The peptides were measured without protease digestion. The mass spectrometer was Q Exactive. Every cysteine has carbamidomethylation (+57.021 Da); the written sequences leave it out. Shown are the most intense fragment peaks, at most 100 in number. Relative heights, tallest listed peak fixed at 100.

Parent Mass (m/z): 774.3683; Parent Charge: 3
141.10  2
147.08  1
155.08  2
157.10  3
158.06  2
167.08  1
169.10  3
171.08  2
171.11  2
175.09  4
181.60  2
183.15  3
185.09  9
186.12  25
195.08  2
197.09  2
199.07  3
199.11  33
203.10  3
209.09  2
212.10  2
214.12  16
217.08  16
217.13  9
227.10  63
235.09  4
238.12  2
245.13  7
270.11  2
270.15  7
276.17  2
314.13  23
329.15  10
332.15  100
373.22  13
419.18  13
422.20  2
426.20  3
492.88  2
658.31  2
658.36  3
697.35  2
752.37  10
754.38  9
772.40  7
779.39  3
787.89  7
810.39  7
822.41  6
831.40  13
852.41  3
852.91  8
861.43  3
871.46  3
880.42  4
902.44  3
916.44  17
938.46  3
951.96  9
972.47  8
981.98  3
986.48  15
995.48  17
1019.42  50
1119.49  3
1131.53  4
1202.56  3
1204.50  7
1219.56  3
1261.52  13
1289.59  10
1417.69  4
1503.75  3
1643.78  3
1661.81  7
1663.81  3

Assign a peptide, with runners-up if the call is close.
NVDPFKAVDTNRASMGQASPES (very strong, 99%)

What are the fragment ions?
157.10	int(SP-CO)
167.08	int(SP-H2O)
171.11	int(AV)
185.09	int(SP)
186.12	a2
197.09	b2-NH3
199.11	int(PE-CO)
209.09	int(PE-H2O)
214.12	b2
217.08	y2-H2O
217.13	int(PF-CO)
227.10	int(PE)
235.09	y2
245.13	int(PF)
276.17	int(FK)
314.13	y3-H2O
329.15	b3
332.15	y3
373.22	int(PFK)
419.18	y4
426.20	b4
772.40	b7
852.41	b16²⁺
871.46	b8
916.44	b17²⁺
951.96	b18²⁺
995.48	b19²⁺

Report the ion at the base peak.
The ion at m/z 332.15 is y3, corresponding to the last 3 residues (PES), charge 1+.

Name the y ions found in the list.
y2, y3 and y4.

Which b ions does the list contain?
b2, b3, b4, b7, b8, b16, b17, b18 and b19.